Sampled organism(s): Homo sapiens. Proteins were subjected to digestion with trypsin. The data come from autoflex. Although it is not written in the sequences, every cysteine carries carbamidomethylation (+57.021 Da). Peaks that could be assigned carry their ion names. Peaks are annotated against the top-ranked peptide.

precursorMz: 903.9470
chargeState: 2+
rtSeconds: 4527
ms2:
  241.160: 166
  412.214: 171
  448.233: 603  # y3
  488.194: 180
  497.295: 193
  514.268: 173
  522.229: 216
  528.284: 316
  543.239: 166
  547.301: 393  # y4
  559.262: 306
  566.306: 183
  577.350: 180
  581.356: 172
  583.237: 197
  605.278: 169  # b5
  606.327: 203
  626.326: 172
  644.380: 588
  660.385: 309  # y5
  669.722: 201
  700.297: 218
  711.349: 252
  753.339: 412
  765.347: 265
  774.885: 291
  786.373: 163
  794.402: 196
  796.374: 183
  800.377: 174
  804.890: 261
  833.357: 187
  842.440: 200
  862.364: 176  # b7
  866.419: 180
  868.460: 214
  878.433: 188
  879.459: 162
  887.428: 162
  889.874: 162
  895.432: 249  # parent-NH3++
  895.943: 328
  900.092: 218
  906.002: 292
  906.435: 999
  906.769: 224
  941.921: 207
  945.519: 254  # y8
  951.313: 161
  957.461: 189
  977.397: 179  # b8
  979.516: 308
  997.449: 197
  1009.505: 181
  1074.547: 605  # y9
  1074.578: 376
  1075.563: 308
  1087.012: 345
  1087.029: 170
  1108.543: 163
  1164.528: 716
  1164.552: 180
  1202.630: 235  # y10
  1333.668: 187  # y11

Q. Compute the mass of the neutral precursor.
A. (m/z − 1.00728) × 2 = 1805.879 Da.

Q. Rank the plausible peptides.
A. VTWSMQEDGLLVLCR (0.99)

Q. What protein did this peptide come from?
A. General transcription factor 3C polypeptide 1 (GTF3C1, Q12789), residues 1263 to 1277.

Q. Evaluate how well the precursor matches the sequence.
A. A theoretical m/z of 903.9475 puts the error at -0.5 ppm.

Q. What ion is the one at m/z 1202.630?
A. The peak at m/z 1202.630 is the ion y10, which here means the last 10 residues (QEDGLLVLCR), charge 1+.